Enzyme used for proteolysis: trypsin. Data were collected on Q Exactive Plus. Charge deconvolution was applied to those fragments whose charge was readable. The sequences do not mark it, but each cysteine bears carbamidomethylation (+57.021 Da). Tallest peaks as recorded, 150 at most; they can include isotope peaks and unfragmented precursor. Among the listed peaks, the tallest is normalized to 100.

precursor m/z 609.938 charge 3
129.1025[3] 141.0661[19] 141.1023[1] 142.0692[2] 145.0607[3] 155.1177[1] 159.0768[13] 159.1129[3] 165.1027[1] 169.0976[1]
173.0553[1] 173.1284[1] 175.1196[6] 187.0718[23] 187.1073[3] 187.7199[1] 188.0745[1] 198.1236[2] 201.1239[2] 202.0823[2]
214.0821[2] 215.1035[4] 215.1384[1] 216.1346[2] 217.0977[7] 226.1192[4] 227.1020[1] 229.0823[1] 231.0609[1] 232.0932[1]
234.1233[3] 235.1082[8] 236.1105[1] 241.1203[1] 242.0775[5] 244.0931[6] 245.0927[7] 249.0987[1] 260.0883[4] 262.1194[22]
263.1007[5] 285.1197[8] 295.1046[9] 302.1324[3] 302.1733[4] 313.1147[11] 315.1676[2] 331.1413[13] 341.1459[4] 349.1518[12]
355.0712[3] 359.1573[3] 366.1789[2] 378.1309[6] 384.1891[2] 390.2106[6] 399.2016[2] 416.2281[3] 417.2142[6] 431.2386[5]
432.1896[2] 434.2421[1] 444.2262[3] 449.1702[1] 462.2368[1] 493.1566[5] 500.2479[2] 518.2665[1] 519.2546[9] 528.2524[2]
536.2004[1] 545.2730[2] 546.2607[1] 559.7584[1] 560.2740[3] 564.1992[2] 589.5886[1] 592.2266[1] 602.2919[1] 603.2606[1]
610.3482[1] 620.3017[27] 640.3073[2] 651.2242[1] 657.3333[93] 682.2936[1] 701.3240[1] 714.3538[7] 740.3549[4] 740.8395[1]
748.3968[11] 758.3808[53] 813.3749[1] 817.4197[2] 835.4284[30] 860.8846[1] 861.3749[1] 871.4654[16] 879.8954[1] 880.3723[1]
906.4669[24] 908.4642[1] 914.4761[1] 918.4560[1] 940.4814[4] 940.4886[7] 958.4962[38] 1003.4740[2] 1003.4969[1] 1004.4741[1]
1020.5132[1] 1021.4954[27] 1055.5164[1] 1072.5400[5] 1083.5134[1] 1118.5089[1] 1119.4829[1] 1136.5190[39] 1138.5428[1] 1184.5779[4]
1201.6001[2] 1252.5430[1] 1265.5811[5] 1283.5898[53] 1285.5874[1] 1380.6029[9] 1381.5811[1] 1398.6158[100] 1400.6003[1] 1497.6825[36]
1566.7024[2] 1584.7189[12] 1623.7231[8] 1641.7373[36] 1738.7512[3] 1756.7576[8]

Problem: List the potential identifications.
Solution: {"ADGSVDFDDASKTENTR": "99%"}

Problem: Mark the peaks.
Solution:
* 145.0607 = int(GS)
* 159.0768 = a2
* 159.1129 = int(SV-CO)
* 169.0976 = int(SV-H2O)
* 173.0553 = int(DG)
* 175.1196 = y1
* 187.0718 = b2
* 187.1073 = int(SV)
* 188.0745 = b2 isotope
* 198.1236 = int(SK-H2O)
* 215.1035 = int(VD)
* 216.1346 = int(SK)
* 231.0609 = int(DD)
* 235.1082 = int(DF-CO)
* 236.1105 = int(DF-CO) isotope
* 242.0775 = int(DGS-H2O)
* 244.0931 = b3
* 260.0883 = int(DGS)
* 263.1007 = int(DF)
* 302.1324 = int(SVD)
* 313.1147 = b4-H2O
* 359.1573 = int(DGSV)
* 378.1309 = int(DFD)
* 390.2106 = y3
* 449.1702 = int(FDDA)
* 493.1566 = int(DFDD)
* 519.2546 = y4
* 559.7584 = y10-H2O++
* 602.2919 = y5-H2O
* 620.3017 = y5
* 740.8395 = y13-NH3++
* 748.3968 = y6
* 817.4197 = y7-H2O
* 835.4284 = y7
* 906.4669 = y8
* 1003.4740 = y9-H2O
* 1004.4741 = y9-H2O isotope
* 1021.4954 = y9
* 1118.5089 = y10-H2O
* 1136.5190 = y10
* 1265.5811 = y11-H2O
* 1283.5898 = y11
* 1380.6029 = y12-H2O
* 1381.5811 = y12-NH3
* 1398.6158 = y12
* 1497.6825 = y13
* 1566.7024 = y14-H2O
* 1584.7189 = y14
* 1623.7231 = y15-H2O
* 1641.7373 = y15
* 1738.7512 = y16-H2O
* 1756.7576 = y16